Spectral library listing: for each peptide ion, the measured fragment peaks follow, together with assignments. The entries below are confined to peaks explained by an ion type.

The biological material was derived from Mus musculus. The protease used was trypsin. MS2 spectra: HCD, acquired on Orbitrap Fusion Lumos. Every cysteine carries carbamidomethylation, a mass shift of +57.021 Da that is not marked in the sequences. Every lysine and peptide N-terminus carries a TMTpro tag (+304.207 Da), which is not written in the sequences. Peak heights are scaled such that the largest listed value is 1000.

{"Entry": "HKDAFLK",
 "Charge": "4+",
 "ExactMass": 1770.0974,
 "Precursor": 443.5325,
 "peak_list": [[110.07, 55, "immonium H"], [120.08, 254, "immonium F"], [221.64, 247, "b1++"], [292.20, 54, "b2+++"], [305.21, 196, "intact tag"], [330.54, 1000, "b3+++"], [354.22, 159, "b4+++"], [414.28, 23, "a1"], [437.79, 38, "b2++"], [451.32, 539, "y1"], [495.31, 298, "b3++"], [530.82, 227, "b4++"], [548.34, 47, "internal-KD"], [564.41, 238, "y2"], [604.36, 58, "b5++"], [619.37, 19, "internal-KDA"], [711.47, 45, "y3"], [782.51, 13, "y4"]]}
Confidence: 0.99

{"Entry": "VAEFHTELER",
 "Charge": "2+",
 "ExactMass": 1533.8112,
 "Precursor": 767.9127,
 "peak_list": [[110.07, 190, "immonium H"], [158.09, 80, "y1-NH3"], [175.12, 1000, "y1"], [304.16, 89, "y2"], [305.21, 429, "intact tag"], [376.29, 364, "a1"], [404.28, 641, "b1"], [417.25, 213, "y3"], [444.75, 147, "b5++"], [475.32, 152, "b2"], [486.27, 134, "b6-H2O++"], [495.27, 139, "b6++"], [550.79, 181, "b7-H2O++"], [559.79, 102, "b7++"], [604.36, 265, "b3"], [647.34, 142, "y5"], [680.86, 106, "b9++"], [751.43, 261, "b4"], [758.91, 222, "p-H2O++"], [759.40, 85, "p-NH3++"], [784.39, 86, "y6"], [888.49, 93, "b5"], [931.46, 427, "y7"], [1060.50, 143, "y8"], [1131.54, 697, "y9"]]}
Confidence: 0.99

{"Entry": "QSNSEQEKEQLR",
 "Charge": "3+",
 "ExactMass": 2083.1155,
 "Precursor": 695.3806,
 "peak_list": [[175.12, 1000, "y1"], [305.21, 719, "intact tag"], [405.28, 222, "a1"], [416.26, 642, "y3"], [433.27, 683, "b1"], [520.30, 246, "b2"], [617.86, 342, "y7++"], [634.35, 318, "b3"], [689.38, 255, "p-H2O+++"], [689.70, 465, "p-NH3+++"], [721.38, 174, "b4"], [825.94, 210, "b9-H2O++"], [826.43, 459, "y11++"], [850.43, 318, "b5"], [890.46, 168, "b10-NH3++"], [898.96, 162, "b10++"], [946.49, 179, "b11-H2O++"], [955.49, 542, "b11++"], [955.99, 817, "b11++ 13C"], [977.60, 222, "y5"], [978.49, 627, "b6"], [1106.65, 191, "y6"], [1107.53, 173, "b7"], [1450.80, 175, "y9"], [1651.85, 358, "y11"]]}
Confidence: 0.99

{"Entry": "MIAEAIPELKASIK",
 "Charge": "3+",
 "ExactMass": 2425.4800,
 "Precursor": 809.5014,
 "peak_list": [[305.21, 748, "intact tag"], [385.21, 83, "internal-IAEA"], [408.26, 118, "a1"], [436.26, 542, "b1"], [451.32, 1000, "y1"], [521.34, 85, "a2"], [549.34, 323, "b2"], [564.40, 225, "y2"], [620.38, 246, "b3"], [634.43, 87, "y6++"], [651.44, 265, "y3"], [722.47, 195, "y4"], [747.48, 644, "y8++"], [749.42, 464, "b4"], [772.49, 85, "internal-PELK"], [792.46, 81, "a5"], [820.46, 883, "b5"], [888.53, 133, "b11++"], [930.56, 89, "internal-PELKAS"], [933.54, 709, "b6"], [1493.95, 367, "y8"]]}
Confidence: 0.99